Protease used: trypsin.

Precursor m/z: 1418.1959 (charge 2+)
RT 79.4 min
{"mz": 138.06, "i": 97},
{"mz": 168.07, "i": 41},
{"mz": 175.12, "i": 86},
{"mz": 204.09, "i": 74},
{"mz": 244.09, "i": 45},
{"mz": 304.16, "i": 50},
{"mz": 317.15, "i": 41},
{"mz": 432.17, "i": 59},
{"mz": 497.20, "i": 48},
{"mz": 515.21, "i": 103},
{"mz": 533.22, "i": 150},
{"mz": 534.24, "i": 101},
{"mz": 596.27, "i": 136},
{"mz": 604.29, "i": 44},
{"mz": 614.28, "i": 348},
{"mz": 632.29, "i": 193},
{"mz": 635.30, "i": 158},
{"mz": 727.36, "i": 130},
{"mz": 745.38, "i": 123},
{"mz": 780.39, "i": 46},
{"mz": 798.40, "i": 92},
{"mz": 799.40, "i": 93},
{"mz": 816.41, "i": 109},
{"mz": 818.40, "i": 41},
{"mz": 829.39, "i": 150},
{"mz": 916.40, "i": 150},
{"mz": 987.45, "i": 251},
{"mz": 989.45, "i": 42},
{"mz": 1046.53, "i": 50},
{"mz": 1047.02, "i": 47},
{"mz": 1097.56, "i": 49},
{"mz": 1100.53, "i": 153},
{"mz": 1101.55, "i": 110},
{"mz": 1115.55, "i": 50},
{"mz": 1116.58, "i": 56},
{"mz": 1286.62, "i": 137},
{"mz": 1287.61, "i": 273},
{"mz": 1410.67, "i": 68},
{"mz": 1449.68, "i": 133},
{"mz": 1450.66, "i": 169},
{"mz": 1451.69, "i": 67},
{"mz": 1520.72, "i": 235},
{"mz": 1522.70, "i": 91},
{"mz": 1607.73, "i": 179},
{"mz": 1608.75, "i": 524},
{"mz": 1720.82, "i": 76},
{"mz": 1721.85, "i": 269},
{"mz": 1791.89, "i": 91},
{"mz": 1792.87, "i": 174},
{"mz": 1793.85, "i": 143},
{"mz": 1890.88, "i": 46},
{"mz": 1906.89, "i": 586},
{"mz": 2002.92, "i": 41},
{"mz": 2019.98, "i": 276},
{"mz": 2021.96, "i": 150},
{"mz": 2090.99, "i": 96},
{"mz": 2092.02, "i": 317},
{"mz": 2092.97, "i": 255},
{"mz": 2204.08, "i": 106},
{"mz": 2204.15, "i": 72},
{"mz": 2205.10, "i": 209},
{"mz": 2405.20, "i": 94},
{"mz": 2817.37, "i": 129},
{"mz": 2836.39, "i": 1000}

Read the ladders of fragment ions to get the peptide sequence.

Precursor m/z 1418.1959 at 2+ works out to 2834.377 Da neutral mass.

y series, read from the C-terminus, beginning at water plus a proton (19.018):
y1 175.12: +156.10 = R
y2 304.16: +129.04 = E
y(n) 635.30: +331.14 = an unassigned stretch
y(n) 829.39: +194.09 = H(+57.02)
y(n) 916.40: +87.01 = S
y(n) 987.45: +71.05 = A
y(n) 1100.53: +113.08 = L/I
y(n) 1286.62: +186.09 = W
y(n) 1449.68: +163.06 = Y
y(n) 1520.72: +71.04 = A
y(n) 1607.73: +87.01 = S
y(n) 1720.82: +113.09 = L/I
y(n) 1906.89: +186.07 = a gap that could be W, or A + D, or E + G
y(n) 2019.98: +113.09 = L/I
y(n) 2204.08: +184.10 = a gap that could be P + S
What remains between the final y ion and the whole peptide (MH+)? 631.30 = an unassigned stretch

The b series is read from the N-terminus and starts from a proton (1.007):
b(n) 317.15: +316.14 = a gap that could be C(+57.02) + R
b(n) 432.17: +115.02 = D
b(n) 533.22: +101.05 = T
b(n) 632.29: +99.07 = V
b(n) 745.38: +113.09 = L/I
b(n) 816.41: +71.03 = A
b(n) 1115.55: +299.14 = an unassigned stretch

Partial sequence: [316.14 Da]DTVLAL[186.07 Da]LSAYWLASH[Carbamidomethyl][331.14 Da]ER. Leu and Ile weigh the same, so both are written L.

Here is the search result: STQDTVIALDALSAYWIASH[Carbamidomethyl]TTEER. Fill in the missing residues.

The gap of 316.14 is STQ, calculated 316.138.
The gap of 186.07 is DA, calculated 186.064.
The gap of 331.14 is TTE, calculated 331.138.
Total: 2834.372 Da calculated, 2834.377 Da from the precursor.

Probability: 0.90
Labelled peaks: [(175.12, "y1"), (244.09, "internal QD"), (304.16, "y2"), (317.15, "b3"), (432.17, "b4"), (515.21, "b5-18"), (533.22, "b5"), (604.29, "a6"), (614.28, "b6-18"), (632.29, "b6"), (635.30, "y5"), (727.36, "b7-18"), (745.38, "b7"), (798.40, "b8-18"), (799.40, "b8-18+i"), (816.41, "b8"), (829.39, "y6"), (916.40, "y7"), (987.45, "y8"), (1097.56, "b11-18"), (1100.53, "y9"), (1115.55, "b11"), (1286.62, "y10"), (1449.68, "y11"), (1520.72, "y12"), (1607.73, "y13"), (1720.82, "y14"), (1791.89, "y15"), (1906.89, "y16"), (2002.92, "y17-17"), (2019.98, "y17"), (2090.99, "y18"), (2204.08, "y19"), (2205.10, "y19+i")]